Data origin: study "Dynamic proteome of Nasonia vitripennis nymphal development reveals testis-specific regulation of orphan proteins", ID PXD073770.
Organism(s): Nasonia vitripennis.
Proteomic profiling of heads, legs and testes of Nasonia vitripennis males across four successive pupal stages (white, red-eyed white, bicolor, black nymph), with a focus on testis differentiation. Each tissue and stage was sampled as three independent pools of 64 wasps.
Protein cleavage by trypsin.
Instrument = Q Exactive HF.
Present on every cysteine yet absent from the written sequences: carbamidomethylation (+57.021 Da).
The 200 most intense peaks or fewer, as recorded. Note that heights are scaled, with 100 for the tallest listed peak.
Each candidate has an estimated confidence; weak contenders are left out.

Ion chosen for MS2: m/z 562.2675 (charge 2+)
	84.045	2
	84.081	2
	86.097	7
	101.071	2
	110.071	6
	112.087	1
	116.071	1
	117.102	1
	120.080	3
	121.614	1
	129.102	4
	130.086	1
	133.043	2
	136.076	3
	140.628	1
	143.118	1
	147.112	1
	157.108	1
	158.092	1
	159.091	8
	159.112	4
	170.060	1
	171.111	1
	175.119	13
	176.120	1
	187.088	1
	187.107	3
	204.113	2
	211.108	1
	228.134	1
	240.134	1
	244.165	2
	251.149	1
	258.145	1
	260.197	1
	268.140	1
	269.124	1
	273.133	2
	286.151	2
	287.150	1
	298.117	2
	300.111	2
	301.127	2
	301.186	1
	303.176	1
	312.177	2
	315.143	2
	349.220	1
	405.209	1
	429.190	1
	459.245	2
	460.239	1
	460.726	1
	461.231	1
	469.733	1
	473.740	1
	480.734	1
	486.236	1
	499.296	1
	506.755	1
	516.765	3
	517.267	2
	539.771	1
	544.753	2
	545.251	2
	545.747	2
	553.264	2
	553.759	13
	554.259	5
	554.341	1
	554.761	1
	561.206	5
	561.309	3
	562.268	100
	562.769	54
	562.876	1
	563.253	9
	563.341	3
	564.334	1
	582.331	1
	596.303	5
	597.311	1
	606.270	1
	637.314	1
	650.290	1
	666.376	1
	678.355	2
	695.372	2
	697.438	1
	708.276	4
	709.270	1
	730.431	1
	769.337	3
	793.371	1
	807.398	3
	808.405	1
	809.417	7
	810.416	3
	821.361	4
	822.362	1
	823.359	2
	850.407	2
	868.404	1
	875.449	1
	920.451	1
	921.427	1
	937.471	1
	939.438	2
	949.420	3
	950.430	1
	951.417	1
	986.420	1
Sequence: CREDFIQR
Assignment confidence: high
Mods: only the fixed ones; Formula: C46H74N16O15S; Error: -3.2 ppm; Backbone bonds with an ion: 5 of 7; Order not shown by the fragments: C1-R2, D4-F5
Fragment assignments: 562.27 p(2+); 562.77 p(2+) isotope; 175.12 y1; 553.76 p-17(2+); 86.10 L/I immonium; 554.26 p-17(2+) isotope; 821.36 b6; 708.28 b5; 949.42 b7; 807.40 y6; 120.08 F immonium; 553.26 p-18(2+); 300.11 b2-17; 101.07 Q immonium; 286.15 y2-17; 133.04 a1; 84.05 E-18 immonium; 678.36 y5; 158.09 y1-17; 950.43 b7 isotope; 822.36 b6 isotope; 303.18 y2; 112.09 R-17 immonium; 554.76 p-17(2+) 2nd isotope; 921.43 a7; 157.11 y1-18; 473.74 y7-17(2+); 808.41 y6 isotope; 176.12 y1 isotope